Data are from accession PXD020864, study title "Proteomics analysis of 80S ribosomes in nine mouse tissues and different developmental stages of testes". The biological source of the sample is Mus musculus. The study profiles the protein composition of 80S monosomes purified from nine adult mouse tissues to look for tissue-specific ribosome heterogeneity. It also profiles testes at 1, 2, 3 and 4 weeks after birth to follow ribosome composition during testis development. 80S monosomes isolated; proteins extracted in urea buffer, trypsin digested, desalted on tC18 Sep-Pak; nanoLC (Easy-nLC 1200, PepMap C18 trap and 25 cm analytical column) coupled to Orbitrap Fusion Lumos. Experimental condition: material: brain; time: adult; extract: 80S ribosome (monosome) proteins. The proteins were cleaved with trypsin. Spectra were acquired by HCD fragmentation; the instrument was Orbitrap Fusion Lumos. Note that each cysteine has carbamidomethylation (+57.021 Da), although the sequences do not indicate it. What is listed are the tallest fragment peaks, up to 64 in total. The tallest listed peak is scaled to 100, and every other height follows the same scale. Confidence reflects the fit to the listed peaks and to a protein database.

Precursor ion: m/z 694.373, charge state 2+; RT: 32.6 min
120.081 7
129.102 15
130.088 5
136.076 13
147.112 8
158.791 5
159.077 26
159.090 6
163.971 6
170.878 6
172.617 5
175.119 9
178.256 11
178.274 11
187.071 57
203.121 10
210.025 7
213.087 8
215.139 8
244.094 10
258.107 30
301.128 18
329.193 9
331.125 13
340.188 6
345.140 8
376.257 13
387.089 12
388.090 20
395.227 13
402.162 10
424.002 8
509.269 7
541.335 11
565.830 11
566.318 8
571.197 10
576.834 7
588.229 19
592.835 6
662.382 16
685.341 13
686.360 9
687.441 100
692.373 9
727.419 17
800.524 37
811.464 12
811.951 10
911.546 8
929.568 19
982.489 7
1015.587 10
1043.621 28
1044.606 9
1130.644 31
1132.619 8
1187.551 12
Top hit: DAASNEIPTLTKK
Conf.: 0.99
Intensity explained: 59%; Backbone bonds with an ion: 8 of 12; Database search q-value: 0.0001; Protein match: Reticulon-4 (Rtn4, Q99P72); Species: Mus musculus; Precursor neutral mass: 1386.731 Da; Order not fixed by the main ion series: D1-A2, P8-L10, T11-K12
Fragment assignments: 147.112 is y1, 376.257 is y3, 687.441 is y6, 800.524 is y7, 929.568 is y8, 1043.621 is y9, 1130.644 is y10, 565.830 is y10(2+), 187.071 is b2, 258.107 is b3, 345.140 is b4, 588.229 is b6, 129.102 is y1-18, 130.088 is y1-17, 911.546 is y8-18, 592.835 is y11-17(2+), 571.197 is b6-17, 159.077 is a2, 215.139 is int. TL, 244.094 is int. NE, 331.125 is int. SNE, 340.188 is int. EIP, 402.162 is int. ASNE, 541.335 is int. PTLTK